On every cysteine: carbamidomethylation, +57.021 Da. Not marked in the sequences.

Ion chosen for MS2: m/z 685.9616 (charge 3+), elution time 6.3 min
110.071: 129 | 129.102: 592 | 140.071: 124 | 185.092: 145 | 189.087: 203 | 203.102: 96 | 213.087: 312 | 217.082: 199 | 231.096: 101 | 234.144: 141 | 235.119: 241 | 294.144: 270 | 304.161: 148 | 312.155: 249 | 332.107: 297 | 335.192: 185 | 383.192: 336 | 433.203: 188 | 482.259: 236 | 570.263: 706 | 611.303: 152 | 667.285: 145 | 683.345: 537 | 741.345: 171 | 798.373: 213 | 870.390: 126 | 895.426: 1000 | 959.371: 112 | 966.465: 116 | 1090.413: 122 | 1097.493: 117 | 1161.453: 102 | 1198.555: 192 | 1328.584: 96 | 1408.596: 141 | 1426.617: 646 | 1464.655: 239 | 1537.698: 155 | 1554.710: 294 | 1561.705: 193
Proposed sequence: SEDYPHETMAPDIHEER
Posterior probability: 99%
PTMs: none
Calculated mass: 2054.8640 Da
Error: -0.5 ppm
Share of listed intensity explained: 60%
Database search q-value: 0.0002
Precursor neutral mass: 2054.863 Da
Order taken from the database: S1-E2, H6-E7, E16-R17
Peak annotations:
110.071: 129 <imm. H> | 129.102: 592 <unknown> | 140.071: 124 <unknown> | 185.092: 145 <internal PD-CO> | 189.087: 203 <a2> | 203.102: 96 <internal ET-CO> | 213.087: 312 <internal PD> | 217.082: 199 <b2> | 231.096: 101 <internal ET> | 234.144: 141 <unknown> | 235.119: 241 <internal PH> | 294.144: 270 <unknown> | 304.161: 148 <y2> | 312.155: 249 <unknown> | 332.107: 297 <b3> | 335.192: 185 <unknown> | 383.192: 336 <unknown> | 433.203: 188 <y3> | 482.259: 236 <unknown> | 570.263: 706 <y4> | 611.303: 152 <unknown> | 667.285: 145 <internal PHETMA> | 683.345: 537 <y5> | 741.345: 171 <unknown> | 798.373: 213 <y6> | 870.390: 126 <unknown> | 895.426: 1000 <y7> | 959.371: 112 <b8> | 966.465: 116 <y8> | 1090.413: 122 <b9> | 1097.493: 117 <y9> | 1161.453: 102 <b10> | 1198.555: 192 <y10> | 1328.584: 96 <unknown> | 1408.596: 141 <unknown> | 1426.617: 646 <unknown> | 1464.655: 239 <y12> | 1537.698: 155 <unknown> | 1554.710: 294 <unknown> | 1561.705: 193 <y13>

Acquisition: Cell lysates digested, peptides fractionated into many fractions (possibly stable isotope labelled), analysed by LC-MS/MS on an Orbitrap Fusion Lumos; reanalysed with MaxQuant. Experimental condition: material: cells. The peptides result from digestion with trypsin. Spectra from Orbitrap Fusion Lumos.